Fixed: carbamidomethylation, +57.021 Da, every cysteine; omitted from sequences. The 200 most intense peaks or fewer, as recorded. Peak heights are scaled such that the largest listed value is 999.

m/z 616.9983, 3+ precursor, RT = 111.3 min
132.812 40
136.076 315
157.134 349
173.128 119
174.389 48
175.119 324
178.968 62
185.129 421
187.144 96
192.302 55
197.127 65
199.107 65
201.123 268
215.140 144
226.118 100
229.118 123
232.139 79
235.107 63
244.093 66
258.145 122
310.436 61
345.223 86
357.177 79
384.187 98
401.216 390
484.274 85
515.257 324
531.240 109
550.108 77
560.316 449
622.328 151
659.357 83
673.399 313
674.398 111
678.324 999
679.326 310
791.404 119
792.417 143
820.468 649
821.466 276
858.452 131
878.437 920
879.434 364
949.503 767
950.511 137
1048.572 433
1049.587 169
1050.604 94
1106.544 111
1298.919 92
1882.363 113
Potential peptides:
#1 ITISSLQDLSIYNPER (0.99)
Modifications: none
Chemical formula: C81H133N21O28
Calculated mass: 1847.9629 Da
Intensity explained: 49%
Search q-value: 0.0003
From protein: Insulin-like growth factor 2 mRNA-binding protein 2 (Igf2bp2, Q5SF07)
Position in protein: 301-316
Species: Mus musculus
Neutral mass: 1847.973 Da
Order not fixed by the main ion series: I1-T2, I3-Q7, P14-E15
Assignments:
136.08	Imm-Y
173.13	int IS-CO
175.12	y1
187.14	a2
197.13	b2-H2O
201.12	int IS
215.14	b2
229.12	int DL
244.09	int QD
357.18	int LQD
384.19	y3-NH3
401.22	y3
484.27	b5-H2O
515.26	y4
678.32	y5
679.33	y5 isotope
791.40	y6
858.45	b8
878.44	y7
879.43	y7 isotope
1106.54	y9

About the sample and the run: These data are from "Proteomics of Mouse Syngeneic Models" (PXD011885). The sample was sourced from Mus musculus. Sample conditions: strain: 4T1; tumor type: breast cancer; extract: membrane-enriched fraction. Proteins were cut into peptides with trypsin. Instrument and fragmentation method: Q Exactive, HCD.